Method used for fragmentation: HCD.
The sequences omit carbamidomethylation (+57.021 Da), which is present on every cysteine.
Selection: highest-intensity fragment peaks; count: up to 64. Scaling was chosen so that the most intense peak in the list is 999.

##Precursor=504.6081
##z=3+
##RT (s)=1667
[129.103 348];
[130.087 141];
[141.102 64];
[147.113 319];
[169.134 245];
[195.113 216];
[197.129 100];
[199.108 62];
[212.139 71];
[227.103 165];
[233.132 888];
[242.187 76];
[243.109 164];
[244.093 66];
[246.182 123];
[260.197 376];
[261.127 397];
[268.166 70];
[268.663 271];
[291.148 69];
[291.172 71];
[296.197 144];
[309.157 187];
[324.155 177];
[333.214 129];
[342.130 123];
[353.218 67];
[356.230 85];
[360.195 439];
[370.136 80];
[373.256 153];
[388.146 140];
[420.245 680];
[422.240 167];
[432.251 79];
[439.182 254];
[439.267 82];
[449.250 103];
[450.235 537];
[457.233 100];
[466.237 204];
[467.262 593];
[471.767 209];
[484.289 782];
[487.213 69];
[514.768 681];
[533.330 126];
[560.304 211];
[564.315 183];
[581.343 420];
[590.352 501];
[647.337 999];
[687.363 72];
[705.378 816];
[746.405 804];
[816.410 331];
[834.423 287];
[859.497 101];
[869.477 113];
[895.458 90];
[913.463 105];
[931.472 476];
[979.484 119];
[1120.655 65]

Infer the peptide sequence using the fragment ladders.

The precursor ion at m/z 504.6081 carries charge 3+, so its neutral mass is 1510.802 Da.

Stepping through the y ions from the C-terminus, beginning from water plus a proton (19.018):
y1 147.113: +128.095 = K
y2 246.182: +99.069 = V
y3 333.214: +87.032 = S
y4 420.245: +87.031 = S
y5 533.330: +113.085 = L/I
y6 590.352: +57.022 = G
y7 705.378: +115.026 = D
y8 834.423: +129.045 = E
y9 931.472: +97.049 = P
From the last y ion to the intact peptide (MH+): 580.34 = an unread stretch

b series | from N-terminus | start H+ (1.007):
b2 242.187: +241.180 = maybe K + L/I; order not shown
b3 356.230: +114.043 = N
b4 484.289: +128.059 = Q
b5 581.343: +97.054 = P
b? 979.484: +398.141 = an unread stretch

Result: [241.180]NQPPEDGLSSVK, incomplete where a mass is shown. L stands for leucine or isoleucine, which have the same mass.

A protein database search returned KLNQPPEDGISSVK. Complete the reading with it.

241.180 Da is KL, whose residues add up to 241.179.
Total: 1510.799 Da calculated, 1510.802 Da from the precursor.

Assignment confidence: 0.99
Annotated peaks: 147.113 -> y_1, 246.182 -> y_2, 333.214 -> y_3, 420.245 -> y_4, 533.330 -> y_5, 590.352 -> y_6, 705.378 -> y_7, 834.423 -> y_8, 931.472 -> y_9, 466.237 -> y_9++, 514.768 -> y_10++, 242.187 -> b_2, 356.230 -> b_3, 484.289 -> b_4, 581.343 -> b_5, 291.172 -> b_5++, 979.484 -> b_9, 129.103 -> y_1-H2O, 130.087 -> y_1-NH3, 687.363 -> y_7-H2O, 816.410 -> y_8-H2O, 913.463 -> y_9-H2O, 457.233 -> y_9-H2O++, 467.262 -> b_4-NH3, 564.315 -> b_5-NH3, 195.113 -> internal PP, 199.108 -> internal PE-CO, 227.103 -> internal PE, 243.109 -> internal NQ, 324.155 -> internal PPE, 342.130 -> internal PED, 439.182 -> internal PPED